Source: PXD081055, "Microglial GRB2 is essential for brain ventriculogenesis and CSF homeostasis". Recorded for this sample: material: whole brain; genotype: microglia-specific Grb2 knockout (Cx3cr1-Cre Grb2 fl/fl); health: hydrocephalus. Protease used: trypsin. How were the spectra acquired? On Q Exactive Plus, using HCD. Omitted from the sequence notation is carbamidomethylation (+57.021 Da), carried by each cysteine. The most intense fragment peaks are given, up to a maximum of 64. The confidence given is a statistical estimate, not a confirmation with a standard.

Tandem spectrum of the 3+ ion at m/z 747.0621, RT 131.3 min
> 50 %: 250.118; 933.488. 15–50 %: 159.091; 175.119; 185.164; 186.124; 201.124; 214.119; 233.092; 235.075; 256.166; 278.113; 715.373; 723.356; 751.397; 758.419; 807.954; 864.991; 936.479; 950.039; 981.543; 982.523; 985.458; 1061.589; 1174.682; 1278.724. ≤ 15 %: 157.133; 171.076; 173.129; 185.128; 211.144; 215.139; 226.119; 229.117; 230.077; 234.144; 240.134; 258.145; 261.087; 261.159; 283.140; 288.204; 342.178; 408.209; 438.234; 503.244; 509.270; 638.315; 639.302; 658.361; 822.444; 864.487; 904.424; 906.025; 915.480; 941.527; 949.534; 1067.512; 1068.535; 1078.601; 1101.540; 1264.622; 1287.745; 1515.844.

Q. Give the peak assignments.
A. 234.144 -> y2+ | 250.118 -> a2+ | 261.087 -> b2-NH3+ | 278.113 -> b2+ | 342.178 -> NNL internal | 408.209 -> y4+ | 723.356 -> y7+ | 758.419 -> y14++ | 807.954 -> y15++ | 864.487 -> y16++ | 864.991 -> y16++ M+1 | 915.480 -> y9-H2O+ | 933.488 -> y9+ | 949.534 -> y18-CH4SO++ | 950.039 -> y18-CH4SO++ M+1 | 981.543 -> y18++ | 1061.589 -> y10+ | 1174.682 -> y11+ | 1287.745 -> y12+ | 1515.844 -> y14+

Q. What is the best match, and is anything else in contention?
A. NYSM(ox)IVNNLLKPISVESSSK (prob. 99%)

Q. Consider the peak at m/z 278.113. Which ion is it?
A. The signal at m/z 278.113 corresponds to b2+, namely the first 2 residues (NY), charge 1+.

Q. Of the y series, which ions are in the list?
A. y2, y4, y7, y9, y10, y11, y12, y14, y15, y16 and y18.